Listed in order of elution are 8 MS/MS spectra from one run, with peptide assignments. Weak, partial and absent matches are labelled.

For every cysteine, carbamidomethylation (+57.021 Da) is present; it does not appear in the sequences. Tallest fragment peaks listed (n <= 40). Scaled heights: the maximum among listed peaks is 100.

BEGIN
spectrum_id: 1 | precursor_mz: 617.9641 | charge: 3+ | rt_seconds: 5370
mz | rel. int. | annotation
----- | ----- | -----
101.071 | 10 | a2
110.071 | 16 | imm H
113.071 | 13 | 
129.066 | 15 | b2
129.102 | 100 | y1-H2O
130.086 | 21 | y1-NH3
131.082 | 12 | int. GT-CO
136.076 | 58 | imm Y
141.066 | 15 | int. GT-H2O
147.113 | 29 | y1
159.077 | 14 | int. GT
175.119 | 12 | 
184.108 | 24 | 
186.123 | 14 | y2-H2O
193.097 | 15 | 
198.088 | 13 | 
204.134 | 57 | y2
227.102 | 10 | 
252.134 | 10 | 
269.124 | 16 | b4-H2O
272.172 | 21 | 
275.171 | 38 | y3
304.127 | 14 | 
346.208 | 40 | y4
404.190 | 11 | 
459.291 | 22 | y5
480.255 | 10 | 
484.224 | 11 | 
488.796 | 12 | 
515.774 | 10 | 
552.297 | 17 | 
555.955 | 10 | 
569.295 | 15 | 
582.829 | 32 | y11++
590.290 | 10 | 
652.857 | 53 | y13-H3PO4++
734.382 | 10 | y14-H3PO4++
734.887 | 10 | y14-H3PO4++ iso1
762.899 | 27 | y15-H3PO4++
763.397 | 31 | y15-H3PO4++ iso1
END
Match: AGTGYAS[Phospho]PDRTHVLAAGK
How sure: 98%
Monoisotopic mass: 1850.8676 Da
Precursor error: +1.5 ppm
Share of listed intensity explained: 73%
Backbone bonds with an ion: 7 of 17

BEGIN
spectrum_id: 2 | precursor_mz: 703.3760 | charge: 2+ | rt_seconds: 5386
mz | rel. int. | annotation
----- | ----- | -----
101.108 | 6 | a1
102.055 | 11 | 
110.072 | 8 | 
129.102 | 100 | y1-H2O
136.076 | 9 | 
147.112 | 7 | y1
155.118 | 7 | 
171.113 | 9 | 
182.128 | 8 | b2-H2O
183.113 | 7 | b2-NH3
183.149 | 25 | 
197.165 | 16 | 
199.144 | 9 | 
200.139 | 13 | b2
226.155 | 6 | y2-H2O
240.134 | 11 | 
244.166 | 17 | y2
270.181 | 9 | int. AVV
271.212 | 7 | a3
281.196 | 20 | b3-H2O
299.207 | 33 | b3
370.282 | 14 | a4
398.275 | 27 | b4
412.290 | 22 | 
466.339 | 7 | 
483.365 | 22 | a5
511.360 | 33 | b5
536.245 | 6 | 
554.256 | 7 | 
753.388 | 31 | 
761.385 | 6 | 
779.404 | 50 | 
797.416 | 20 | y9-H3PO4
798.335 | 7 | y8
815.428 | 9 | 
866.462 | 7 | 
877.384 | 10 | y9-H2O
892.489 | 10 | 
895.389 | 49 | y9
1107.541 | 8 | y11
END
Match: KAVVLPGGTATS[Phospho]PK
How sure: 70%
Other candidates: KAVVLPGGTAT[Phospho]SPK (prob. 15%); KAVVLPGGT[Phospho]ATSPK (prob. 15%)

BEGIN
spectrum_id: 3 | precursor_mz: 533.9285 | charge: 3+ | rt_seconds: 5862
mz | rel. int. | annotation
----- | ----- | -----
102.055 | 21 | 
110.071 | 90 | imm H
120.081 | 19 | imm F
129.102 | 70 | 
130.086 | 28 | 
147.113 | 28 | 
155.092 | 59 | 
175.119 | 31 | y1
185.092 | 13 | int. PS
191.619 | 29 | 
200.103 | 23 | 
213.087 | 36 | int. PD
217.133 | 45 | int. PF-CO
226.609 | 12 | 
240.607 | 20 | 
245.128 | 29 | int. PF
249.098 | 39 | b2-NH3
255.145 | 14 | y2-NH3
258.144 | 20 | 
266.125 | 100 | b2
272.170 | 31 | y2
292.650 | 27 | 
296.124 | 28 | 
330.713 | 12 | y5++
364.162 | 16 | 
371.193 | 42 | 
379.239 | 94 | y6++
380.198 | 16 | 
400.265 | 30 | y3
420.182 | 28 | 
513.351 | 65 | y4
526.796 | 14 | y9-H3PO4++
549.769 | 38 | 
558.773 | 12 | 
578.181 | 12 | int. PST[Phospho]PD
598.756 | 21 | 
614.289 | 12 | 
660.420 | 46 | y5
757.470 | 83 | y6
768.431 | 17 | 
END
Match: HQPST[Phospho]PDPFLKPR
How sure: 95%
Monoisotopic mass: 1598.7606 Da
Precursor error: +1.9 ppm
Share of listed intensity explained: 59%
Backbone bonds with an ion: 7 of 12

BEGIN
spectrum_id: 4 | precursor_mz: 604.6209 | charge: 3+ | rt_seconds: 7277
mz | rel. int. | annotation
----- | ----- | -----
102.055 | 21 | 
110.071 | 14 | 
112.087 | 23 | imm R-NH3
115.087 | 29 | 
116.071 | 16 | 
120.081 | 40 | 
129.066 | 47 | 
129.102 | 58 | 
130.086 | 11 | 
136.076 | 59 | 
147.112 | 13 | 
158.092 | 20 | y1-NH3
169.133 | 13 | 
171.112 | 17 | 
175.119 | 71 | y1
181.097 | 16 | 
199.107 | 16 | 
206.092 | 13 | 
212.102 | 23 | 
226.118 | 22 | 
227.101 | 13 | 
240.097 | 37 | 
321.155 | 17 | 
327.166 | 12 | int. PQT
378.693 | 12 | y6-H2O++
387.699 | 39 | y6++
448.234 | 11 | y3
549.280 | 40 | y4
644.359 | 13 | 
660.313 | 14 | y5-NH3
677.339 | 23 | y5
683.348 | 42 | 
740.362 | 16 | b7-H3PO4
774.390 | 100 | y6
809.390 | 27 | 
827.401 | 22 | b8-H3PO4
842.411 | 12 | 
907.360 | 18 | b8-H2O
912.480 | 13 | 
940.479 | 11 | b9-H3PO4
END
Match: LRGQS[Phospho]TDSLPQTICR
How sure: 60%
Other candidates: LRGQST[Phospho]DSLPQTICR (prob. 35%)

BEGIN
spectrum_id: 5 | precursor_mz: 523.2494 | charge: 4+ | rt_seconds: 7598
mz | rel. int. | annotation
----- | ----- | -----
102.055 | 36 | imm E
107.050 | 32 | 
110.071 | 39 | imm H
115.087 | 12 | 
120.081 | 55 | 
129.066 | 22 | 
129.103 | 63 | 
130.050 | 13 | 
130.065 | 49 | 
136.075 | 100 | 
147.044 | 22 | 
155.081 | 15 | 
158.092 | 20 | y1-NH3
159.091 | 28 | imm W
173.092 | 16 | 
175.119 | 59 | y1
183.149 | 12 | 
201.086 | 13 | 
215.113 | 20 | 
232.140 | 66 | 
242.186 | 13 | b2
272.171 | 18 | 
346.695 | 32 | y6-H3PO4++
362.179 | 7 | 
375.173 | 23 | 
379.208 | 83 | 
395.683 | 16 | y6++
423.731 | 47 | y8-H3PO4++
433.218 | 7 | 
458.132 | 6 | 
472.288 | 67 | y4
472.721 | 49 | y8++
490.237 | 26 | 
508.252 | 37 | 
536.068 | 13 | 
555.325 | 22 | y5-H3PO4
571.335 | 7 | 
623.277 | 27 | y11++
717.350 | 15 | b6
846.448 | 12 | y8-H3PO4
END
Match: KLSSWDQAETPGHT[Phospho]PSLR
How sure: 90%
Monoisotopic mass: 2088.9630 Da
Precursor error: +2.6 ppm
Share of listed intensity explained: 40%
Backbone bonds with an ion: 7 of 17

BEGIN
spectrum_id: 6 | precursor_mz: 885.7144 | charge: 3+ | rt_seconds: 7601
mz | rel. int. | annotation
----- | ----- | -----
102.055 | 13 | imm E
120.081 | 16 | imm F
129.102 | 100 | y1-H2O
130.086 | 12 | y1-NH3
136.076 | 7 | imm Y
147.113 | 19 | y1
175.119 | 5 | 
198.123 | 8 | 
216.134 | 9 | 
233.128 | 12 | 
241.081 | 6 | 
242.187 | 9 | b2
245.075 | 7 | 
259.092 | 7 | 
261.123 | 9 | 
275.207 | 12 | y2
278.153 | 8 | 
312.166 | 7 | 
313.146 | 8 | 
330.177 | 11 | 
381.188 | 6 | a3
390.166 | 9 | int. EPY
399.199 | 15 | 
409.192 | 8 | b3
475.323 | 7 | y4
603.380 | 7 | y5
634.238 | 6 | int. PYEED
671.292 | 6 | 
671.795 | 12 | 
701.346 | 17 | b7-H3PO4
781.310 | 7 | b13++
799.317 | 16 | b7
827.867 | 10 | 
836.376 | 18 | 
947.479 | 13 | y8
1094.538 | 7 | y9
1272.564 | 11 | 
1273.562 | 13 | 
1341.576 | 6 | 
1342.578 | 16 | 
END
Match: KLS[Phospho]SSSEPYEEDEFNDDQSIKK
How sure: 25%
Other candidates: KLSS[Phospho]SSEPYEEDEFNDDQSIKK (prob. 25%); KLSSS[Phospho]SEPYEEDEFNDDQSIKK (prob. 20%); KLSSSS[Phospho]EPYEEDEFNDDQSIKK (prob. 20%)

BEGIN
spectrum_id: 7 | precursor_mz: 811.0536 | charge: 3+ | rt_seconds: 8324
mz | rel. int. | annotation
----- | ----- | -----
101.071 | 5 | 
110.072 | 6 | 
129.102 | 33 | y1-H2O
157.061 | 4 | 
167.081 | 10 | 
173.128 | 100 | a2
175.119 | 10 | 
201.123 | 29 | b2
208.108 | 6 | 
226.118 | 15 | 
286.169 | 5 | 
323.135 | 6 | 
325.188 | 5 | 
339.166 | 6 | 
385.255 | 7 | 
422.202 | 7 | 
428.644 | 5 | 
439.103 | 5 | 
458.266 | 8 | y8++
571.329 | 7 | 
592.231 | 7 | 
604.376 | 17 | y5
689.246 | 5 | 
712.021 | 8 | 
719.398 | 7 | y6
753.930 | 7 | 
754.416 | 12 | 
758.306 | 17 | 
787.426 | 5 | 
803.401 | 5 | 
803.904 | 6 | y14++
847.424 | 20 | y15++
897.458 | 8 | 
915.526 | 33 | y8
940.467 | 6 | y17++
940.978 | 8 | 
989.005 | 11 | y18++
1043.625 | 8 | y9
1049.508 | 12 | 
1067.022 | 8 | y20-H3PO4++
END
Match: SISS[Phospho]PSVSSETMDKPVDLSTRK
How sure: 70%
Other candidates: SIS[Phospho]SPSVSSETMDKPVDLSTRK (prob. 20%)

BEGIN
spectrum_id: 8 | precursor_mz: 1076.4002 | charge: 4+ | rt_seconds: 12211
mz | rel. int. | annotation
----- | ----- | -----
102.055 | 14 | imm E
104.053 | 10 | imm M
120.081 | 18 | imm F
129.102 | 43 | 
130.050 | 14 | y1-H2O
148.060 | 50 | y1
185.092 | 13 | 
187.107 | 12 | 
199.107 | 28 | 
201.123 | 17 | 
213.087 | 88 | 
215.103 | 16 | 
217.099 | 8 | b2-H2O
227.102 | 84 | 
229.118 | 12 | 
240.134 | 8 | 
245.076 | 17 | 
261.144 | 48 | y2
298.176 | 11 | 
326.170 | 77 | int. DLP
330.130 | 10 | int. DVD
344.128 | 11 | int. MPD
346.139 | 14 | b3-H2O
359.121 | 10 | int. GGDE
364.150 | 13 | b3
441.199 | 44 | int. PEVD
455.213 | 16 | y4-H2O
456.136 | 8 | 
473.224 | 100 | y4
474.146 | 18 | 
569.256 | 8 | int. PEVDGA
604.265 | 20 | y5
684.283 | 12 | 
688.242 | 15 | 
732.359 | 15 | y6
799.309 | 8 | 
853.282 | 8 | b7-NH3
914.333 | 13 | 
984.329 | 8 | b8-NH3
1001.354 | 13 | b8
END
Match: FSEMM[Oxidation]NNMGGDEDVDLPEVDGADDDSQDS[Phospho]DDEKMPDLE
How sure: 35%
Other candidates: FSEMM[Oxidation]NNMGGDEDVDLPEVDGADDDS[Phospho]QDSDDEKMPDLE (prob. 15%); FSEM[Oxidation]MNNMGGDEDVDLPEVDGADDDS[Phospho]QDSDDEKMPDLE (prob. 5%)

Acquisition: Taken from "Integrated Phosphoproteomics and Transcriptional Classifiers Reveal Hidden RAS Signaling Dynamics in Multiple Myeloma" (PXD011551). The sample derives from Homo sapiens. Recorded for this sample: health: multiple myeloma; strain: AMO-1; extract: phosphopeptide enrichment (Fe3+-IMAC). Enzymatic digestion was performed using trypsin. The mass spectrometer used was Q Exactive Plus, with HCD as the fragmentation method.